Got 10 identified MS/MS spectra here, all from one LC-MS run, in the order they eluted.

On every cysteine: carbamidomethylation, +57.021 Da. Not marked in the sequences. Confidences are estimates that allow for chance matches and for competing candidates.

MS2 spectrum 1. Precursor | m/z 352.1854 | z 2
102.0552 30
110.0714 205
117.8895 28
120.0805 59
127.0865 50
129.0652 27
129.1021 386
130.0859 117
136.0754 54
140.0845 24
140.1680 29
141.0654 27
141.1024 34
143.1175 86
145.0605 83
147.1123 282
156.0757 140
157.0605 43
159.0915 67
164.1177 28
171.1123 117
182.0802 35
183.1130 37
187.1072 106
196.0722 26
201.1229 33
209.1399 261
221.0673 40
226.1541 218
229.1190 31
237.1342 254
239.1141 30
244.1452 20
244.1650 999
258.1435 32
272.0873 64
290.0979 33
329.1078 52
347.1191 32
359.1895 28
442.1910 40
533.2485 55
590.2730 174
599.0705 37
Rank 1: LGSSDPK
How sure: 99%
Modifications: none
Matched peaks:
129.10	y1-H2O
130.09	y1-NH3
143.12	a2
145.06	int GS
147.11	y1
171.11	b2
226.15	y2-H2O
244.17	y2
258.14	b3
272.09	int SSD-H2O
290.10	int SSD
347.12	int GSSD
359.19	y3
442.19	b5-H2O
533.25	y5
590.27	y6

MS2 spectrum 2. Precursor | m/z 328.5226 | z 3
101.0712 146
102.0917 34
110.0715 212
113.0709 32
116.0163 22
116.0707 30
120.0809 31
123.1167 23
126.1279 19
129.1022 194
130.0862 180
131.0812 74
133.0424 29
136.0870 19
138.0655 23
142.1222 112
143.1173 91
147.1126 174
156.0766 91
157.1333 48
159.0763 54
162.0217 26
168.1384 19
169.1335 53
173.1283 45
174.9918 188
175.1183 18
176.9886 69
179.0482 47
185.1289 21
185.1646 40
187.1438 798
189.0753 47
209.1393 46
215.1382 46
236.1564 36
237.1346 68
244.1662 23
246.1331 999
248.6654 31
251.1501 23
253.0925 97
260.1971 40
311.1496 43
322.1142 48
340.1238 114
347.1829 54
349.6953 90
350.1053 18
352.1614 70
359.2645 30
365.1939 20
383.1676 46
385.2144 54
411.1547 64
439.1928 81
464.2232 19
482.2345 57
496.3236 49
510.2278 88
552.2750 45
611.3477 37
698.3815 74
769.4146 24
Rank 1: TIASDHVLK
How sure: 99%
Modifications: none
Matched peaks:
110.07	immonium H
129.10	y1-H2O
130.09	y1-NH3
147.11	y1
187.14	a2
215.14	b2
248.67	y4^2
260.20	y2
322.11	int SDH-H2O
340.12	int SDH
349.70	y6^2
352.16	int DHV
359.26	y3
385.21	y7^2
439.19	int SDHV
496.32	y4
611.35	y5
698.38	y6
769.41	y7

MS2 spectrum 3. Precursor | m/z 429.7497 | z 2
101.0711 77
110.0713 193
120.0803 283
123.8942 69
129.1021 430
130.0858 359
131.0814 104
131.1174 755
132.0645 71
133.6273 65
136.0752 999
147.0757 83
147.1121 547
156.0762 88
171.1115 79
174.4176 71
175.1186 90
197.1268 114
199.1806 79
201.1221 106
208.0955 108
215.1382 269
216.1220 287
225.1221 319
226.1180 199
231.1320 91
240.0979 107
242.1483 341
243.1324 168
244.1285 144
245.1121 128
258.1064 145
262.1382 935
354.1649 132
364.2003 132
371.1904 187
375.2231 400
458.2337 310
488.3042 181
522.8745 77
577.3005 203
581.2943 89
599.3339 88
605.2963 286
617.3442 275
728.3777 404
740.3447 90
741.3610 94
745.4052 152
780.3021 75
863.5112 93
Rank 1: LQEIIDK
How sure: 85%
Close rivals: LQEILDK, 10%
The I/L forms fit the peaks equally well.
Modifications: none
Matched peaks (best match):
101.07	immonium Q
129.10	y1-H2O
130.09	y1-NH3
147.11	y1
215.14	int EI-CO
225.12	b2-NH3
240.10	int QE-H2O
242.15	b2
243.13	int EI
244.13	y2-H2O
245.11	y2-NH3
258.11	int QE
262.14	y2
354.16	b3-NH3
364.20	y6-H2O^2
371.19	b3
375.22	y3
488.30	y4
599.33	y5-H2O
617.34	y5
728.38	y6-NH3
745.41	y6

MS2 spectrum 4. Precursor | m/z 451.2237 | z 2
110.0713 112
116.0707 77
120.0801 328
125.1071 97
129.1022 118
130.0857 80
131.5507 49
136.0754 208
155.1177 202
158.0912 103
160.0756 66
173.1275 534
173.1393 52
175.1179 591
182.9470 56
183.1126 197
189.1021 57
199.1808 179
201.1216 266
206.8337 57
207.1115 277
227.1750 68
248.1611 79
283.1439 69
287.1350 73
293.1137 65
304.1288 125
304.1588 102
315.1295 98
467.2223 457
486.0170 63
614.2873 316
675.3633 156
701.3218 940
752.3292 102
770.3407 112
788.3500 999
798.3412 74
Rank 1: LSSFYER
How sure: 99%
Modifications: none
Matched peaks:
120.08	immonium F
136.08	immonium Y
158.09	y1-NH3
173.13	a2
175.12	y1
183.11	b2-H2O
201.12	b2
287.14	y2-NH3
304.16	y2
467.22	y3
614.29	y4
701.32	y5
770.34	y6-H2O
788.35	y6

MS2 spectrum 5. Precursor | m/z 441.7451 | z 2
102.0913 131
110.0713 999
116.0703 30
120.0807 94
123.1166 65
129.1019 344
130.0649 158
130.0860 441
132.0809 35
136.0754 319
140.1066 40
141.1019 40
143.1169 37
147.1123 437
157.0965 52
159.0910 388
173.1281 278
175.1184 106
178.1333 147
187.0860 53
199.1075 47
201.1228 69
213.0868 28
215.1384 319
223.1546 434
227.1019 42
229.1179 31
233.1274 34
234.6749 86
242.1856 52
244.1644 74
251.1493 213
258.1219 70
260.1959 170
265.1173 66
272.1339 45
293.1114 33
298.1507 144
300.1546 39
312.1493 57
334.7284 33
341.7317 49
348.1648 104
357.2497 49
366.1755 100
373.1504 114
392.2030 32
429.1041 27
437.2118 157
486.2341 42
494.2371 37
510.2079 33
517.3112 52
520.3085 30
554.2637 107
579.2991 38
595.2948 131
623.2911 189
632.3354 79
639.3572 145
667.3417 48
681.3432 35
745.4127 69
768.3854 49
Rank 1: HIDAWLK
How sure: 99%
Modifications: none
Matched peaks:
110.07	immonium H
129.10	y1-H2O
130.09	y1-NH3
147.11	y1
159.09	immonium W
201.12	int ID-CO
223.15	a2
229.12	int ID
242.19	y2-H2O
251.15	b2
258.12	int AW
260.20	y2
300.15	int IDA
312.15	b5^2
348.16	b3-H2O
366.18	b3
373.15	int DAW
437.21	b4
486.23	int IDAW
517.31	y4
595.29	a5
623.29	b5
632.34	y5

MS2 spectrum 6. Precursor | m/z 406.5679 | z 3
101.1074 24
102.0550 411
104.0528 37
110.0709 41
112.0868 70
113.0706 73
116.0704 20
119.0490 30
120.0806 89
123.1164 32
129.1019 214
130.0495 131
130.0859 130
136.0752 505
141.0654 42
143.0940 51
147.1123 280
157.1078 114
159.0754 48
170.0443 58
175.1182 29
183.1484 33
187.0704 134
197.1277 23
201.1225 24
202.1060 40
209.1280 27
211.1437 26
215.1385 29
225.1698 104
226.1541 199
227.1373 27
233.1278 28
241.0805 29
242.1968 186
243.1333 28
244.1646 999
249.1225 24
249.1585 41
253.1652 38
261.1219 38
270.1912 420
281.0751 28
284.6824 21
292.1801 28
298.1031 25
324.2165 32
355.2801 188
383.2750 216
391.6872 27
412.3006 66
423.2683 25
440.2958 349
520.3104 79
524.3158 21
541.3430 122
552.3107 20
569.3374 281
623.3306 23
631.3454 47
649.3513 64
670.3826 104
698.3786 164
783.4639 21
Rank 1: RLLGEELYPK
How sure: 99%
Modifications: none
Matched peaks:
101.11	immonium K
102.06	immonium E
112.09	immonium R-NH3
129.10	y1-H2O
130.09	y1-NH3
136.08	immonium Y
147.11	y1
159.08	int GE-CO
187.07	int GE
215.14	int EL-CO
226.15	y2-H2O
227.14	y2-NH3
233.13	int YP-CO
242.20	a2
243.13	int EL
244.16	y2
253.17	b2-NH3
261.12	int YP
270.19	b2
355.28	a3
383.28	b3
412.30	a4
423.27	b4-NH3
440.30	b4
520.31	y4
541.34	a5
552.31	b5-NH3
569.34	b5
631.35	y5-H2O
649.35	y5
670.38	a6
698.38	b6

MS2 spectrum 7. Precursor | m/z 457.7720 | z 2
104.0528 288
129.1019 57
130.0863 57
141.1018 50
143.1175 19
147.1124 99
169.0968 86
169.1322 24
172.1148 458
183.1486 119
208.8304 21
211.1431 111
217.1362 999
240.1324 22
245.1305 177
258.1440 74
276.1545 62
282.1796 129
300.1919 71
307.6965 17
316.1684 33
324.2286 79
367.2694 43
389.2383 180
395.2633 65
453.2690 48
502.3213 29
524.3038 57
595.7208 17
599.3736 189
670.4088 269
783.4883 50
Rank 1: MIAPLLEK
How sure: 99%
Modifications: none
Matched peaks:
104.05	immonium M
129.10	y1-H2O
130.09	y1-NH3
141.10	int AP-CO
147.11	y1
169.10	int AP
183.15	int PL-CO
211.14	int PL
217.14	a2
245.13	b2
258.14	y2-H2O
276.15	y2
282.18	int IAP
300.19	y5^2
316.17	b3
324.23	int PLL
389.24	y3
395.26	int IAPL
453.27	int PLLE
502.32	y4
599.37	y5
670.41	y6
783.49	y7

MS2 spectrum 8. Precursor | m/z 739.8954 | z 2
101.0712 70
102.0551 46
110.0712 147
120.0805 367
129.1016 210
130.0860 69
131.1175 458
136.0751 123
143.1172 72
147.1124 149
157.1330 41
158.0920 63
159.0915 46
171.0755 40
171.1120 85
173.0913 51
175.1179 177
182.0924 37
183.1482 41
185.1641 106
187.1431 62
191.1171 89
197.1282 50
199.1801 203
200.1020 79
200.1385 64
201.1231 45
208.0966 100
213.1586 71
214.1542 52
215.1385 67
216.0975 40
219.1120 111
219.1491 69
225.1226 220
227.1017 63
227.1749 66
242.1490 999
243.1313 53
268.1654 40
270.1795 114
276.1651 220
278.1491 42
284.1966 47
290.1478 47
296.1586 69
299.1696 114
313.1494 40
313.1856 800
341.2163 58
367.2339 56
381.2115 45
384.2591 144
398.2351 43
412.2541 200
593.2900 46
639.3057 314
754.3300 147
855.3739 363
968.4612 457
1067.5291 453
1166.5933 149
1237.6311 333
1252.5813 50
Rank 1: LQAVVLTDDFETK
How sure: 90%
Modifications: none
Matched peaks:
101.07	immonium Q
102.06	immonium E
120.08	immonium F
129.10	y1-H2O
130.09	y1-NH3
143.12	int AV-CO
147.11	y1
171.11	int AV
185.16	int VL-CO
187.14	int LT-CO
197.13	int LT-H2O
200.10	int QA
213.16	int VL
214.15	a2
215.14	int LT
225.12	b2-NH3
242.15	b2
270.18	int AVV
296.16	b3-NH3
299.17	int QAV
313.19	b3
384.26	a4
412.25	b4
639.31	y5
754.33	y6
855.37	y7
968.46	y8
1067.53	y9
1166.59	y10
1237.63	y11

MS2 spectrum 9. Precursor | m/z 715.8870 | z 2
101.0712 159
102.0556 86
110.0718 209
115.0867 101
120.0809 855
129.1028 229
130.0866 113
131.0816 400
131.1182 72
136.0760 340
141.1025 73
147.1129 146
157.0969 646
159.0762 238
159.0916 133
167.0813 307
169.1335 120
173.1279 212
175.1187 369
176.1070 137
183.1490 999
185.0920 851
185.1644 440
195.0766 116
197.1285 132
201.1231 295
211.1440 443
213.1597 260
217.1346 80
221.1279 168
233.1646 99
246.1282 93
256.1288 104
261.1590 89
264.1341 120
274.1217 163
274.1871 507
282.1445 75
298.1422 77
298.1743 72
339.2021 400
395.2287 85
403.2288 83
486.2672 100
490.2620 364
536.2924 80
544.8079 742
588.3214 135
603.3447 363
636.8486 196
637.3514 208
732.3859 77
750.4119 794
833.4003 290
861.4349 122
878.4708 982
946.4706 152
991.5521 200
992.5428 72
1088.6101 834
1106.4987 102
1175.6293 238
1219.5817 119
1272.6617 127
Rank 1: SAPSPIQFLSEVR
How sure: 99%
Modifications: none
Matched peaks:
101.07	immonium Q
102.06	immonium E
120.08	immonium F
131.08	a2
157.10	int PS-CO
159.08	b2
167.08	int PS-H2O
173.13	int LS-CO
175.12	y1
183.15	int PI-CO
185.09	int PS
201.12	int LS
211.14	int PI
233.16	int FL-CO
256.13	b3
261.16	int FL
264.13	int PSP-H2O
274.19	y2
282.14	int PSP
298.17	int SPI
339.20	int PIQ
395.23	int PSPI
403.23	y3
486.27	int PIQF
490.26	y4
536.29	y9-NH3^2
544.81	y9^2
588.32	y10^2
603.34	y5
636.85	y11^2
637.35	y11^2 M+1
750.41	y6
878.47	y7
991.55	y8
1088.61	y9
1175.63	y10

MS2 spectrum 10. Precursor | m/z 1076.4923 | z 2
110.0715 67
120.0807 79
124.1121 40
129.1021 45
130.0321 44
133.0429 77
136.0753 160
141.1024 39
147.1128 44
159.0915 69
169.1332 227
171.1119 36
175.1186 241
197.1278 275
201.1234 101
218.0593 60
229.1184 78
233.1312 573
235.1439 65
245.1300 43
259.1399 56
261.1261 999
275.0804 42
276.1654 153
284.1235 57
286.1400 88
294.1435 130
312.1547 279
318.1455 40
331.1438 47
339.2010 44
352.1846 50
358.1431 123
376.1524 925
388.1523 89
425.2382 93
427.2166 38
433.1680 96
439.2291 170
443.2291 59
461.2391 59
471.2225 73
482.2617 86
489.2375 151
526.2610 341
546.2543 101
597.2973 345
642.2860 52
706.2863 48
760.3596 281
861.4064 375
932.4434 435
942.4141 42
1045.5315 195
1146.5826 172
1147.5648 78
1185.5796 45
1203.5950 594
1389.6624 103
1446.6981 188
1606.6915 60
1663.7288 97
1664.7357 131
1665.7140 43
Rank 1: M(+15.99)LDLGCGWGTLATYASYTR
How sure: 99%
Modifications: oxidation on M1
Matched peaks:
133.04	immonium C(cam)
136.08	immonium Y
159.09	immonium W
171.11	int LG
175.12	y1
197.13	b2-CH4SO
201.12	int LD-CO
218.06	int GC
229.12	int LD
233.13	a2
259.14	y2-NH3
261.13	b2
275.08	int GCG
276.17	y2
286.14	int DLG
312.15	b3-CH4SO
331.14	int LGC
358.14	b3-H2O
376.15	b3
425.24	b4-CH4SO
439.23	y3
461.24	a4
471.22	b4-H2O
482.26	b5-CH4SO
489.24	b4
526.26	y4
546.25	b5
597.30	y5
642.29	b6-CH4SO
706.29	b6
760.36	y6
861.41	y7
932.44	y8
942.41	b9-CH4SO
1045.53	y9
1146.58	y10
1185.58	y11-H2O
1203.60	y11
1389.66	y12
1446.70	y13

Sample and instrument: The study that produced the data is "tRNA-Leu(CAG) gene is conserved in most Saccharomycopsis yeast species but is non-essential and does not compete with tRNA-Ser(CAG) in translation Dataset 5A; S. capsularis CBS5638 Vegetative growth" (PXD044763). Species: Saccharomycopsis capsularis. Recorded for this sample: strain: CBS5638; material: cells; time: 3 days (vegetative growth); medium: YPD agar. Proteolytic enzyme: trypsin. Acquisition details: instrument Q Exactive, fragmentation HCD.